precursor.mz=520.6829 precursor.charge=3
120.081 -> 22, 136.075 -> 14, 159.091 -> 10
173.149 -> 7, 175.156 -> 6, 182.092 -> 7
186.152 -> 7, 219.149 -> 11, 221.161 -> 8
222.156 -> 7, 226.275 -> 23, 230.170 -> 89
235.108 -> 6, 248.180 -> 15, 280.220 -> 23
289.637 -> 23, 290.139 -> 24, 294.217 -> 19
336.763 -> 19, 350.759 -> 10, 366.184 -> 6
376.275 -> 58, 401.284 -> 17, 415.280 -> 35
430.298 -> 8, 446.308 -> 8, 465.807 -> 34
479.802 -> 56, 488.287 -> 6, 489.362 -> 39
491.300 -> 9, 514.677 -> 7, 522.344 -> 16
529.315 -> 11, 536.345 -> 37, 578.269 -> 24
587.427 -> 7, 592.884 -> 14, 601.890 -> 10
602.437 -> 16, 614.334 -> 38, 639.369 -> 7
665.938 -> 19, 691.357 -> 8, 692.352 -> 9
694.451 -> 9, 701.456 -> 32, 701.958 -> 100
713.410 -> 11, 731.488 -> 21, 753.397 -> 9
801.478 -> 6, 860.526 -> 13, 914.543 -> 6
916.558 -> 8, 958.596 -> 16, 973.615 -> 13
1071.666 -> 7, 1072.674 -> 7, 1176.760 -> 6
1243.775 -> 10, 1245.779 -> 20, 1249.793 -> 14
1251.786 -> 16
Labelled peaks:
- 230.170: tag ion
- 294.217: b1++
- 350.759: b2++
- 376.275: y1+
- 415.280: b3++
- 479.802: b4++
- 489.362: y2+
- 514.677: parent-H2O+++
- 536.345: b5++
- 587.427: b1+
- 592.884: b6++
- 602.437: y3+
- 731.488: y4+
- 860.526: y5+
- 958.596: b4+
- 973.615: y6+
Call: (tmt)-K(tmt)IEEILK(tmt)
Match probability: 99%
Modified residues: a TMT 6/10/11-plex tag on the N-terminus, a TMT 6/10/11-plex tag on K1 and a TMT 6/10/11-plex tag on K7; Chemical formula: C64[13C]12H133N12[15N]3O18; Theoretical neutral mass: 1559.0267 Da; Matched intensity: 38%; Bond coverage: 6 of 6; Protein match: Protein TASOR (TASOR, Q9UK61); Location: 1031-1037

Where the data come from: The origin of the sample is Homo sapiens. Recorded for this sample: strain: SaOS-2; material: osteosarcoma cells; tmt mix: MST4 overexpression and empty vector control, three replicates each. Digestion: trypsin. Precursors were fragmented using HCD; instrument: Orbitrap Fusion.